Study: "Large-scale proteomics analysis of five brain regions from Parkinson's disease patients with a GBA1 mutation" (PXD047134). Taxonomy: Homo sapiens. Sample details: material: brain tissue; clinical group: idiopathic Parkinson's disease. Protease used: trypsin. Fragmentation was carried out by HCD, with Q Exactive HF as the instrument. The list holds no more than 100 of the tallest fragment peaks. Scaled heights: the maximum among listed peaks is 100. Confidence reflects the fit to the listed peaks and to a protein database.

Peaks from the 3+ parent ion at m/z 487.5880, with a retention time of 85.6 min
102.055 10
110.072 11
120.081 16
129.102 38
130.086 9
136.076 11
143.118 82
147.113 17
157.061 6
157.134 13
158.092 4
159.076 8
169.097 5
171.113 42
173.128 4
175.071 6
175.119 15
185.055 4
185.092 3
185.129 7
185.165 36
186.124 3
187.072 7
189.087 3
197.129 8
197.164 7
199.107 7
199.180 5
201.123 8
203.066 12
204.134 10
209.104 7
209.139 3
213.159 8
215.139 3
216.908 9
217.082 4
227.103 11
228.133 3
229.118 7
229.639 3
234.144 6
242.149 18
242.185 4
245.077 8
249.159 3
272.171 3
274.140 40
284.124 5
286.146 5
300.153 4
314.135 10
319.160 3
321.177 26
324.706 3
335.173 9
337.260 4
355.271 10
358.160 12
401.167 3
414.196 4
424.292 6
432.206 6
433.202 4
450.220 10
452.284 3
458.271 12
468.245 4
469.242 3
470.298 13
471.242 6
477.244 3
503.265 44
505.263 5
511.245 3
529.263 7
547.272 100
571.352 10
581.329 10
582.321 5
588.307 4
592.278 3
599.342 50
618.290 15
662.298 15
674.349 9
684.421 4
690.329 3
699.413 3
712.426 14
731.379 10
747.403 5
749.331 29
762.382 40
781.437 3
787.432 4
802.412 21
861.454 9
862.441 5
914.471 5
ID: KLLDELSDPESSK 99%
Modifications: none
Calculated mass: 1459.7406 Da
Precursor mass error: +1.1 ppm
Matched intensity: 39%
Backbone bonds with an ion: 11 of 12
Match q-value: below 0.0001
Protein: DmX-like protein 2 (DMXL2, Q8TDJ6)
Protein positions: 801-813
Precursor neutral mass: 1459.742 Da
Peak assignments: 102.055 is imm(E), 129.102 is y1-H2O, 130.086 is y1-NH3, 147.113 is y1, 234.144 is y2, 242.185 is b2, 274.140 is y5²⁺, 314.135 is internal PES, 321.177 is y3, 337.260 is b3-H2O, 355.271 is b3, 358.160 is internal LDE, 401.167 is internal PESS, 432.206 is y4-H2O, 450.220 is y4, 452.284 is b4-H2O, 470.298 is b4, 471.242 is internal LLDE, 529.263 is y5-H2O, 547.272 is y5, 581.329 is b5-H2O, 599.342 is b5, 662.298 is y6, 712.426 is b6, 749.331 is y7
Probable second peptide in the scan: GIALDPAMGK, 2+, precursor 486.76. Ions: 171.113 is b2, 204.134 is y2, 242.149 is b3, 335.173 is y3, 503.265 is y5, 618.290 is y6, 731.379 is y7, 802.412 is y8